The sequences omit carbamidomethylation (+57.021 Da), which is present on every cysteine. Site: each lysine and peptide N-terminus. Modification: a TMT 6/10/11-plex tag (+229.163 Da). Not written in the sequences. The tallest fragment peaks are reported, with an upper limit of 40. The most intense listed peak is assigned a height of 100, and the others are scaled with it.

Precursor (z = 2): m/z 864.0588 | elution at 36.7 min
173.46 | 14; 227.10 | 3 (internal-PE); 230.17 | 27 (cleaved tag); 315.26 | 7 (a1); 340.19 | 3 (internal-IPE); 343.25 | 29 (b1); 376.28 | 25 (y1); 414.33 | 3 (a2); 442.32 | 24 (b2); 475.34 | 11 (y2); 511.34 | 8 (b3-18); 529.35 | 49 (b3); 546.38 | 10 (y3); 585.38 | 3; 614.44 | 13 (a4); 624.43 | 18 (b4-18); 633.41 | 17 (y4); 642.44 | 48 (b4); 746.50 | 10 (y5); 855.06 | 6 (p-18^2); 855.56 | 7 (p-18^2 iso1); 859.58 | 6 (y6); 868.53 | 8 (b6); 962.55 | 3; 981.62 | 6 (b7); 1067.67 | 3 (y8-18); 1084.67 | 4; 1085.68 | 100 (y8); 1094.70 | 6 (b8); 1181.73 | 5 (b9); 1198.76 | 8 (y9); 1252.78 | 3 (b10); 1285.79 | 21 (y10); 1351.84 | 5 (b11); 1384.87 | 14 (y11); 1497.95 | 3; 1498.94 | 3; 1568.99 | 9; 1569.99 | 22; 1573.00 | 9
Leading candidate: LVSIPELLSAVK
Confidence in the match: confident
Also possible: none found
Precursor mass error: +1.2 ppm
Explained intensity: 88%
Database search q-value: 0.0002
Protein: Ubiquitin carboxyl-terminal hydrolase 24 (USP24, Q9UPU5)
Measured neutral mass: 1726.103 Da

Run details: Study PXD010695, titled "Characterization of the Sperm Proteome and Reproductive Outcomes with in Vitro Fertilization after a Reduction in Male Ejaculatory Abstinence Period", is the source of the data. Taxon: Homo sapiens. Sample details: material: sperm from semen; clinical group: normal. The digest was prepared with trypsin. The fragmentation method was HCD, and the measurements were made on Orbitrap Fusion.